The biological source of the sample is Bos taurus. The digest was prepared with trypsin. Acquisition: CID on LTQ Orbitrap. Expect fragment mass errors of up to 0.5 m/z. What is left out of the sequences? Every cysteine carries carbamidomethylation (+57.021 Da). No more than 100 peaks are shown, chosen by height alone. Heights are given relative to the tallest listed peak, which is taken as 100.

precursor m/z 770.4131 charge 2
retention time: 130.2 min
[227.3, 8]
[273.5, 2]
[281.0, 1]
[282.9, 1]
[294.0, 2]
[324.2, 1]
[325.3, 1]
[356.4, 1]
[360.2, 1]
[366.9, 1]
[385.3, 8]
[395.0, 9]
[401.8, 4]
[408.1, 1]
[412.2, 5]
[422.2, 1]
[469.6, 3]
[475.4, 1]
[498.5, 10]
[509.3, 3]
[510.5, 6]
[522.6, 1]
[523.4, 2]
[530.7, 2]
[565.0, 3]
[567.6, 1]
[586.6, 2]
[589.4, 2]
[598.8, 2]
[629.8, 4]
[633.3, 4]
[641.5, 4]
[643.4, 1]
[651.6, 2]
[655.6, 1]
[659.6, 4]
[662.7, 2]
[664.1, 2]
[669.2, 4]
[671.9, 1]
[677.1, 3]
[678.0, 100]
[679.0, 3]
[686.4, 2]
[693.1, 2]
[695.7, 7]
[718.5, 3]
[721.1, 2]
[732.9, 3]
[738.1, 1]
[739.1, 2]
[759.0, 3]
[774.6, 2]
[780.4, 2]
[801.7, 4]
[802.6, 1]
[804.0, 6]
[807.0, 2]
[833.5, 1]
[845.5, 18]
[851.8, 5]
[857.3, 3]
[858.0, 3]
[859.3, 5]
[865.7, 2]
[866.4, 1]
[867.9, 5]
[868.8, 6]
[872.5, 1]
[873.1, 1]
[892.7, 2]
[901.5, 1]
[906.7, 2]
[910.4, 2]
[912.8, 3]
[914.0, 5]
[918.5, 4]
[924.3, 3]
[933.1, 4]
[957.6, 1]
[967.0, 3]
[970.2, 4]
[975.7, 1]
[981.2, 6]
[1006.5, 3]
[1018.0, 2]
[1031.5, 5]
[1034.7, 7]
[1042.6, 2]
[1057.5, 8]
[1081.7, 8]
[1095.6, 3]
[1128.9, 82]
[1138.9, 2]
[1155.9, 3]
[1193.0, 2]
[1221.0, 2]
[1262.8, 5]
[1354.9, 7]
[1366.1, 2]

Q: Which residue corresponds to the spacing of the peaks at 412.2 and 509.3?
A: Between the peaks lies a gap of 97.1, matching proline (P), for which the residue mass is 97.1.

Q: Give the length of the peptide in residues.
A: Residues: 14.

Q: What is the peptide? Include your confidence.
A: ANPEPSVAFELPLR
P(correct): 99%
Other possibilities: -

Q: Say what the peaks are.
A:
385.3,y3
395.0,b4-NH3
412.2,b4
498.5,y4
509.3,b5
565.0,y10^2
678.0,y12^2
845.5,y7
1128.9,y10
1354.9,y12

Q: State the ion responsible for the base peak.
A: At m/z 678.0 the ion is y12^2, which denotes the last 12 residues (PEPSVAFELPLR), charge 2+.

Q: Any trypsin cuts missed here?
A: The peptide contains none.

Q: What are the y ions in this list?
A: y3, y4, y7, y10 and y12.

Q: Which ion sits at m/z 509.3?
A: mz=509.3; ion=b5; description=the first 5 residues (ANPEP), charge 1+